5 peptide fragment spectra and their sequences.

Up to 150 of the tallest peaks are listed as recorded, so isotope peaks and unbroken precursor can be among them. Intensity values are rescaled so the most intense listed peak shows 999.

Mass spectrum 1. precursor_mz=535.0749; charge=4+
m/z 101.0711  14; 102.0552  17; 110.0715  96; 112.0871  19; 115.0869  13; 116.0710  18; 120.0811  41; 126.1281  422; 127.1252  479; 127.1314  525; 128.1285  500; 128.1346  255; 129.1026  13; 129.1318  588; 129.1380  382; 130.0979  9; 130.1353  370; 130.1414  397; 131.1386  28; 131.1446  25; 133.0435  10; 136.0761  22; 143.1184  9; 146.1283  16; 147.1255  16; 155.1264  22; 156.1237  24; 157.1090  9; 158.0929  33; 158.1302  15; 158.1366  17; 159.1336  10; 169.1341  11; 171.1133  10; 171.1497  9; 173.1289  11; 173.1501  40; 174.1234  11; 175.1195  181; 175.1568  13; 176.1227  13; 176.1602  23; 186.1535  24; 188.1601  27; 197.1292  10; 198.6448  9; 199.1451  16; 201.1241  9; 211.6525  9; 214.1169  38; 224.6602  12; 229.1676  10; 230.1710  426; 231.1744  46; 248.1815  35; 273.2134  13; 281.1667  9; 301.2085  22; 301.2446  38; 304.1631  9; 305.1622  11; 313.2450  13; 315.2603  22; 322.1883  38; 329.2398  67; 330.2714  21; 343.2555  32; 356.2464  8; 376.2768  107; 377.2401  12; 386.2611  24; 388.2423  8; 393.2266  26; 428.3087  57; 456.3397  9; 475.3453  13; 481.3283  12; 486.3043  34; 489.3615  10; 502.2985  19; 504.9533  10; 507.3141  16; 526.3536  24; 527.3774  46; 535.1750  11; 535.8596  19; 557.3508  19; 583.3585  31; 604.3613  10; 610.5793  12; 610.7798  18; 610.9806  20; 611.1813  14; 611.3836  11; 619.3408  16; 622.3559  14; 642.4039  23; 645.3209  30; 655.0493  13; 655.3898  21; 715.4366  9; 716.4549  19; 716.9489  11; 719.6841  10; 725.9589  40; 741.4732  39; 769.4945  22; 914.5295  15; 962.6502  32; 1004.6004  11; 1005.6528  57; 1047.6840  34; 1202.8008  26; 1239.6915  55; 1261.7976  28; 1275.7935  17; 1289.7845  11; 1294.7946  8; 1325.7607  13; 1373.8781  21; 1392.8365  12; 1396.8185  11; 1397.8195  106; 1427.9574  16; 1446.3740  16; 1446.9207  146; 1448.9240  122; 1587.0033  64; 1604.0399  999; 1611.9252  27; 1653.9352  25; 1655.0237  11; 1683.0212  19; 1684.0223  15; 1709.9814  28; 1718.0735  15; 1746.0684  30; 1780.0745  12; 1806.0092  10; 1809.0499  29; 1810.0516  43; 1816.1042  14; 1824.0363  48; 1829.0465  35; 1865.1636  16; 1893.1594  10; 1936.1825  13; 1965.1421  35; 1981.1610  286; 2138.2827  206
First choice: [TMT6plex]-VVVVDC[Carbamidomethyl]K[TMT6plex]K[TMT6plex]EAFR
Confidence: highly likely, 90%
Not ruled out: nothing close
Mods: a TMT 6/10/11-plex tag on the N-terminus, carbamidomethylation on C6, a TMT 6/10/11-plex tag on K7 and a TMT 6/10/11-plex tag on K8
Molecular formula: C88[13C]12H168N21[15N]3O24S
Monoisotopic mass: 2136.2698 Da
Error: +0.3 ppm
Matched intensity: 56%
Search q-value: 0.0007
Neutral mass: 2136.270 Da
Fragment matches:
reporter: 129.13
reporter: 127.13
reporter: 128.13
reporter: 127.13
whole tag: 230.17
reporter: 126.13
reporter: 130.14
reporter: 129.14
reporter: 130.14
reporter: 128.13
y1: 175.12
b1: 329.24
b2: 428.31
whole tag isotope: 231.17
b3: 527.38
y11 isotope: 1810.05
imm F: 120.08
b5: 741.47
a1: 301.24
y2: 322.19
y1-NH3: 158.09
y11: 1809.05
reporter: 131.14
y10: 1709.98
y3: 393.23
reporter: 131.14
imm R-NH3: 112.09
imm E: 102.06
b10: 1816.10
y1 isotope: 176.12
y2-NH3: 305.16
y7: 1396.82
imm C(cam): 133.04
y1-H2O: 157.11

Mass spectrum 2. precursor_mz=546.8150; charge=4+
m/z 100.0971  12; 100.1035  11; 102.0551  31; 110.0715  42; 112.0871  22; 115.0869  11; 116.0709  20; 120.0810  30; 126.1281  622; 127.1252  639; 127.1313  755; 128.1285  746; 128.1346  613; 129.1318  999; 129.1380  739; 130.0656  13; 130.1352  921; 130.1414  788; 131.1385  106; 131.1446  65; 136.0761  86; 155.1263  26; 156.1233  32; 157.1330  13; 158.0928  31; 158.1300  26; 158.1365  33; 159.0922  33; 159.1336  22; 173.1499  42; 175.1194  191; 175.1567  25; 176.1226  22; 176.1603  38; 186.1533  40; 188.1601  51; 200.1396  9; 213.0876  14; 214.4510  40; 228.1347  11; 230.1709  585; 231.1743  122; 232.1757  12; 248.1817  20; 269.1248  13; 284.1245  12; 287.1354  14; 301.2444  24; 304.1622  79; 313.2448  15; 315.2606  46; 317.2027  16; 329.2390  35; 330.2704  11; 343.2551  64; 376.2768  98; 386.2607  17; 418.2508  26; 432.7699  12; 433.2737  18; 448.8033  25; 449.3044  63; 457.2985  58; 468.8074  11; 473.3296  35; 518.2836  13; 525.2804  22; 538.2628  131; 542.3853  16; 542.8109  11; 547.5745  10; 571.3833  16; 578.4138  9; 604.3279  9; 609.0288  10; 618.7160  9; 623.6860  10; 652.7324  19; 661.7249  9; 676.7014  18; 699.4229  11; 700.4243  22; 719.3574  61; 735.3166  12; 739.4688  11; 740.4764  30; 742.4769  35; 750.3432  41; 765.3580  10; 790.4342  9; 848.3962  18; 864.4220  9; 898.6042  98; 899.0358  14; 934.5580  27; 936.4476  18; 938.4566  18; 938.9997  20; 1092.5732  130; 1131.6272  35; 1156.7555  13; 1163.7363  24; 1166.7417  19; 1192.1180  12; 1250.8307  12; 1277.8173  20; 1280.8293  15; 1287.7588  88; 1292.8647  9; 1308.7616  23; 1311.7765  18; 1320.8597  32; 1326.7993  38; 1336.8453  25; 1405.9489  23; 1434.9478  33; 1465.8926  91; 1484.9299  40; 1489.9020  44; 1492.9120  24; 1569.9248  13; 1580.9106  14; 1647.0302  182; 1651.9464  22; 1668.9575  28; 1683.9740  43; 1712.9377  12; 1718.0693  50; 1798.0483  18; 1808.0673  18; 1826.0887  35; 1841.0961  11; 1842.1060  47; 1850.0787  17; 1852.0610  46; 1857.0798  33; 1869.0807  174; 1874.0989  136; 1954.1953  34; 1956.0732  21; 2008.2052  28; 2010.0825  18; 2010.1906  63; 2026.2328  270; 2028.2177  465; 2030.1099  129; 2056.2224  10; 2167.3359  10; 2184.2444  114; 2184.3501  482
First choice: [TMT6plex]-STWDEYK[TMT6plex]GNLK[TMT6plex]R
Confidence: highly likely, 90%
Not ruled out: nothing close
Mods: a TMT 6/10/11-plex tag on the N-terminus, a TMT 6/10/11-plex tag on K7 and a TMT 6/10/11-plex tag on K11
Molecular formula: C90[13C]12H161N22[15N]3O27
Monoisotopic mass: 2183.2307 Da
Error: +0.1 ppm
Matched intensity: 63%
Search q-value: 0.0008
Neutral mass: 2183.231 Da
Fragment matches:
reporter: 129.13
reporter: 130.14
reporter: 130.14
reporter: 127.13
reporter: 128.13
reporter: 129.14
reporter: 127.13
reporter: 126.13
reporter: 128.13
whole tag: 230.17
y1: 175.12
whole tag isotope: 231.17
prec: 2184.24
reporter: 131.14
y8: 1465.89
imm Y: 136.08
reporter: 131.14
b4: 719.36
y4-NH3: 742.48
imm W: 159.09
y1-NH3: 158.09
imm E: 102.06
b2: 418.25
y7: 1336.85
y1 isotope: 176.12
imm R-NH3: 112.09
b5: 848.40
b1: 317.20
y9: 1580.91
y6-NH3: 1156.76
whole tag 2nd isotope: 232.18
b3: 604.33

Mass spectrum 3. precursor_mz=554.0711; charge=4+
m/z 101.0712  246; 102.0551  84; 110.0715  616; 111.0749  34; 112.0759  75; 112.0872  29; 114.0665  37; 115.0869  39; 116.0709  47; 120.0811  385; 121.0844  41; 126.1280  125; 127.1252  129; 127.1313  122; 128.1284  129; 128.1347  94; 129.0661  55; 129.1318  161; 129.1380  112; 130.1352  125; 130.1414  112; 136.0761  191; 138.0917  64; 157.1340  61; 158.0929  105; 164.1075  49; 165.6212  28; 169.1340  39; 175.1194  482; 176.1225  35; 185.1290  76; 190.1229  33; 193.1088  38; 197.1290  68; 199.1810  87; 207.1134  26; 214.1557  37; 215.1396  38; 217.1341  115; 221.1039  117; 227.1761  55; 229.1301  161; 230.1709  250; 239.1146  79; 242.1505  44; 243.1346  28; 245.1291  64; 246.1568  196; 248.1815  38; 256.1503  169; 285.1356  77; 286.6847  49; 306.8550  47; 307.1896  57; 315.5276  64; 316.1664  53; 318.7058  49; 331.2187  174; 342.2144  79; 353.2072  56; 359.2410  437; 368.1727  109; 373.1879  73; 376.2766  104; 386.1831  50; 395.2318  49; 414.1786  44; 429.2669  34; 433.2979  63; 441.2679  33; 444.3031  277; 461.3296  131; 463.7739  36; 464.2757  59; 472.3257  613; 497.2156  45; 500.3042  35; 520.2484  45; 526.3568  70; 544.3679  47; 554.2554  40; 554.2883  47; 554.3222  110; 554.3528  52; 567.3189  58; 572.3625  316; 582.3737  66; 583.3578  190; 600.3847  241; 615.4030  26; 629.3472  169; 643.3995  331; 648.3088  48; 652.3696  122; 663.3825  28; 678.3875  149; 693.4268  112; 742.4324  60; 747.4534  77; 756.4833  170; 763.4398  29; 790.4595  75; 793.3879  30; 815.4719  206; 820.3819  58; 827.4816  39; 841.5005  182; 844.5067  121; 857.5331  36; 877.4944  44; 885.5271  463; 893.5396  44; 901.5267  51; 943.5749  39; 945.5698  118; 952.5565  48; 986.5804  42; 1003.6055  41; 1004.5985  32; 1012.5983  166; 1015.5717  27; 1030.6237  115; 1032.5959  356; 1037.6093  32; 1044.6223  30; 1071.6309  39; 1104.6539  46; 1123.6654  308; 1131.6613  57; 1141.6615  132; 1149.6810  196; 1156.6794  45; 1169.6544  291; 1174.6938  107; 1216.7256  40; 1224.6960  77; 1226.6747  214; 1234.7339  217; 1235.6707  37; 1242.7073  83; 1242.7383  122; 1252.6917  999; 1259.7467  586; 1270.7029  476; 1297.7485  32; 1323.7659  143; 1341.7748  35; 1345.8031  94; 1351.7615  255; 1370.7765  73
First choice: [TMT6plex]-TLQALEFHTVPFQLLAR
Confidence: almost certain, 99%
Not ruled out: nothing close
Mods: a TMT 6/10/11-plex tag on the N-terminus
Molecular formula: C101[13C]4H166N25[15N]O26
Monoisotopic mass: 2212.2571 Da
Error: -0.8 ppm
Matched intensity: 63%
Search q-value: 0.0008
Neutral mass: 2212.255 Da
Fragment matches:
b9-H2O: 1252.69
imm H: 110.07
y4: 472.33
y1: 175.12
b9: 1270.70
b6: 885.53
y3: 359.24
imm F: 120.08
b7: 1032.60
b4: 643.40
b3: 572.36
b8: 1169.65
b2: 444.30
b10-H2O: 1351.76
whole tag: 230.17
imm Q: 101.07
y5: 600.38
y2: 246.16
y5-NH3: 583.36
b1: 331.22
b5: 756.48
reporter: 129.13
y2-NH3: 229.13
a8: 1141.66
reporter: 127.13
reporter: 128.13
reporter: 126.13
reporter: 130.14
reporter: 127.13
y7: 844.51
internal HT-H2O: 221.10
internal PF-CO: 217.13
reporter: 129.14
reporter: 130.14
internal FHT-H2O: 368.17
y1-NH3: 158.09
reporter: 128.13
internal LL-CO: 199.18
imm E: 102.06
a9: 1242.71
y3-NH3: 342.21
internal HT: 239.11
internal FH: 285.14
y6: 747.45
internal AL: 185.13
internal PFQ: 373.19
internal VP: 197.13
internal PF: 245.13
internal AL-CO: 157.13
internal LL: 227.18
internal FHT: 386.18
a3: 544.37
internal LQ: 242.15
internal EFH: 414.18
imm F isotope: 121.08
internal VP-CO: 169.13
y7-NH3: 827.48
y8: 943.57
internal LE-CO: 215.14
internal LQ-CO: 214.16
a6: 857.53
y8-NH3 2+: 463.77
y1 isotope: 176.12
imm H isotope: 111.07
a7: 1004.60
y9: 1044.62
imm R-NH3: 112.09
internal LE: 243.13
b7-NH3: 1015.57
a4: 615.40

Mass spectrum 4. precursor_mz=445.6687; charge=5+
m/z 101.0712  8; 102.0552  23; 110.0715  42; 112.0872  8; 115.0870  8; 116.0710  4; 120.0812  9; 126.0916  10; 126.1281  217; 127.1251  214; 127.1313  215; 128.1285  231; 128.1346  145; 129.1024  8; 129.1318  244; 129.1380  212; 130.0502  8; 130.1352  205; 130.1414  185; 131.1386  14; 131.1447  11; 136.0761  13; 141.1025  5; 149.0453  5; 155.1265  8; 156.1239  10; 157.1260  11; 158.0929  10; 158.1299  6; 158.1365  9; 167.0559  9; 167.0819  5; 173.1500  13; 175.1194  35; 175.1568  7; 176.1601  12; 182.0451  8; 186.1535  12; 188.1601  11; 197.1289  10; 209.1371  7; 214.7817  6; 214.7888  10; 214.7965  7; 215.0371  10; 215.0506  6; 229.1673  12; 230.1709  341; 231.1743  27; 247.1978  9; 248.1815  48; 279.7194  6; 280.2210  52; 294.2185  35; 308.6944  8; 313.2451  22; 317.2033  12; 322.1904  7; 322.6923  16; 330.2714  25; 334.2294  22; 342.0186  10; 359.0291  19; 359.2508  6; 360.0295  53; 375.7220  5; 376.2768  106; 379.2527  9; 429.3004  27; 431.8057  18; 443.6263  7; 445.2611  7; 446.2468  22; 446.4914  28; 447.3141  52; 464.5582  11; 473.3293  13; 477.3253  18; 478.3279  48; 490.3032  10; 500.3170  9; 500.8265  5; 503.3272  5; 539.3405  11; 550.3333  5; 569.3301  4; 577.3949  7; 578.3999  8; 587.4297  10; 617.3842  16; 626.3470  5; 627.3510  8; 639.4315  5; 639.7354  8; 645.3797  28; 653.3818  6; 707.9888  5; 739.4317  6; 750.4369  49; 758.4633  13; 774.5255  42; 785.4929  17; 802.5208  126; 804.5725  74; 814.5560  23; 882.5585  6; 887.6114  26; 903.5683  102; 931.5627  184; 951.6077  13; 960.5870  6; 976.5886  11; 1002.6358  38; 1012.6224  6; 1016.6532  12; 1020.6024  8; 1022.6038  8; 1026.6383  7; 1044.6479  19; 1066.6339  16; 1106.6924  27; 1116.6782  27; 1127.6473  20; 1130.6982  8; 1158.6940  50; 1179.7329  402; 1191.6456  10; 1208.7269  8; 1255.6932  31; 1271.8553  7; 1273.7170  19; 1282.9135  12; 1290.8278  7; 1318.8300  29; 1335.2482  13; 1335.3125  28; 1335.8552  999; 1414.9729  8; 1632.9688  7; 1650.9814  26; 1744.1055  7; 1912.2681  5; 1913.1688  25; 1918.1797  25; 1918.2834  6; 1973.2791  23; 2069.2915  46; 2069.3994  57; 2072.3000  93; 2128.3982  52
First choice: [TMT6plex]-SQK[TMT6plex]EINDM[Oxidation]K[TMT6plex]AK[TMT6plex]
Confidence: almost certain, 99%
Not ruled out: nothing close
Mods: a TMT 6/10/11-plex tag on the N-terminus, a TMT 6/10/11-plex tag on K3, oxidation on M8, a TMT 6/10/11-plex tag on K9 and a TMT 6/10/11-plex tag on K11
Molecular formula: C85[13C]16H174N20[15N]4O28S
Monoisotopic mass: 2223.3068 Da
Error: +0.1 ppm
Matched intensity: 51%
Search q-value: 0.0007
Neutral mass: 2223.307 Da
Fragment matches:
whole tag: 230.17
reporter: 129.13
reporter: 128.13
reporter: 126.13
reporter: 127.13
reporter: 127.13
reporter: 129.14
reporter: 130.14
reporter: 130.14
b4: 931.56
reporter: 128.13
b3: 802.52
y1: 376.28
a4: 903.57
y3: 804.57
y2: 447.31
b6: 1158.69
a3: 774.53
y5-CH4SO: 1002.64
y2-H2O: 429.30
y6-CH4SO: 1116.68
whole tag isotope: 231.17
y4-CH4SO: 887.61
imm E: 102.06
b7: 1273.72
b5: 1044.65
b3-NH3: 785.49
y5: 1066.63
reporter: 131.14
y4: 951.61
b1: 317.20
a5: 1016.65
reporter: 131.14
a6: 1130.70
imm Q: 101.07
b5-H2O: 1026.64
y1-NH3: 359.25

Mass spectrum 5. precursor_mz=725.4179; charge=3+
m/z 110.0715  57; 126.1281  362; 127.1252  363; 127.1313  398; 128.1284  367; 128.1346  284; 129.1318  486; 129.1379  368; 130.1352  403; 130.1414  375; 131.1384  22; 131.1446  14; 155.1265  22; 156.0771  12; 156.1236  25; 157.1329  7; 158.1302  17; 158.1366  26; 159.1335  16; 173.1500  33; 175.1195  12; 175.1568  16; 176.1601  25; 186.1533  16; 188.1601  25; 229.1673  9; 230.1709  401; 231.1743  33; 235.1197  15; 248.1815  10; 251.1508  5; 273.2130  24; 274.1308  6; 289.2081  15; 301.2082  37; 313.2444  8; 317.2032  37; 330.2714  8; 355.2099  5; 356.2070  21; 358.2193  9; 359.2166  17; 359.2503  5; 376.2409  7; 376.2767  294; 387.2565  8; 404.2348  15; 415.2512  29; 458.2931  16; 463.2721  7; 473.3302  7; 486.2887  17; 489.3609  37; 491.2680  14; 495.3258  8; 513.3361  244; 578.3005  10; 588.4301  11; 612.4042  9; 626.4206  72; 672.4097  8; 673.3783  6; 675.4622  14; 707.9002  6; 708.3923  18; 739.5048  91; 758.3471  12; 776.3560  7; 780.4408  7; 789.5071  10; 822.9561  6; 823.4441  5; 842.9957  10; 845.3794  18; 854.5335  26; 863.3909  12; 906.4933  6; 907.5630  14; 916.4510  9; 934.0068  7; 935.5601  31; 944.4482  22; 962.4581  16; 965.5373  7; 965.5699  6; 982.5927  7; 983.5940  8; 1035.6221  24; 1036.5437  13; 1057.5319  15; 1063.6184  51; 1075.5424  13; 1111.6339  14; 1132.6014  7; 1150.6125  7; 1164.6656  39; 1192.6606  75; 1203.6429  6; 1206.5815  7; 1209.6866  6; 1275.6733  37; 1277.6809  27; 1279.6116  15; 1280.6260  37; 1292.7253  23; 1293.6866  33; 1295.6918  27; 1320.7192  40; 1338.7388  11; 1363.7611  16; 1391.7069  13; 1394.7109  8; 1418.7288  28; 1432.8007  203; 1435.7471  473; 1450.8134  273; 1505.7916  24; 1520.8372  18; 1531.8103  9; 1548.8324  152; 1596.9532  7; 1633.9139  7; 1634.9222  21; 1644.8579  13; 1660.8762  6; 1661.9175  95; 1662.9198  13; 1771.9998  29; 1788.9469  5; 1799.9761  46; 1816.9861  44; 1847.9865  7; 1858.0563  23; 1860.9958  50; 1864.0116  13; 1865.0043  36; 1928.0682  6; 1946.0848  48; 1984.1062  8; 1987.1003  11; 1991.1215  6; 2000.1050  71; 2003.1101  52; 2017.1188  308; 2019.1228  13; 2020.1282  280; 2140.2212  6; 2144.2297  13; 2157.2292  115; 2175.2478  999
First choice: [TMT6plex]-SSSSK[TMT6plex]QEQDLLHK[TMT6plex]
Confidence: almost certain, 99%
Not ruled out: nothing close
Mods: a TMT 6/10/11-plex tag on the N-terminus, a TMT 6/10/11-plex tag on K5 and a TMT 6/10/11-plex tag on K13
Molecular formula: C85[13C]12H163N22[15N]3O30
Monoisotopic mass: 2173.2311 Da
Error: +0.3 ppm
Matched intensity: 61%
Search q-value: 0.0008
Neutral mass: 2173.232 Da
Fragment matches:
reporter: 129.13
b9: 1435.75
reporter: 130.14
whole tag: 230.17
reporter: 127.13
reporter: 130.14
reporter: 129.14
reporter: 128.13
reporter: 127.13
reporter: 126.13
y1: 376.28
reporter: 128.13
y2: 513.34
b10: 1548.83
b11: 1661.92
y4: 739.50
b7: 1192.66
y3: 626.42
imm H: 110.07
b6: 1063.62
b8: 1320.72
a7: 1164.67
b1: 317.20
whole tag isotope: 231.17
b5: 935.56
b9-NH3: 1418.73
y5: 854.53
a6: 1035.62
a8: 1292.73
y12: 1858.06
reporter: 131.14
a10: 1520.84
a1: 289.21
b2: 404.23
reporter: 131.14
y7: 1111.63
b3: 491.27
a5: 907.56
b11 isotope: 1662.92
b4: 578.30
b10-NH3: 1531.81
y6 isotope: 983.59
y2-H2O: 495.33
y6: 982.59
a11: 1633.91
a2: 376.24
y9: 1596.95
a3: 463.27
b11-NH3 2+: 822.96
y6-NH3: 965.57
y1-NH3: 359.25

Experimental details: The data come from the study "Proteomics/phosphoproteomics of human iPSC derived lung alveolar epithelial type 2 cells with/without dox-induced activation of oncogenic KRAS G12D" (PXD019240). Taxon: Homo sapiens. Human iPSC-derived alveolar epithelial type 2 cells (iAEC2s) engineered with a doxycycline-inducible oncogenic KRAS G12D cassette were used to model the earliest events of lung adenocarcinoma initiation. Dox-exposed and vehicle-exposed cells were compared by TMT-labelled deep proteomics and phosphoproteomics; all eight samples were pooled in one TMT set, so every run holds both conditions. The proteins had been digested by trypsin. Which instrument? Q Exactive HF-X. Note that fragments of known charge are reported as if singly charged.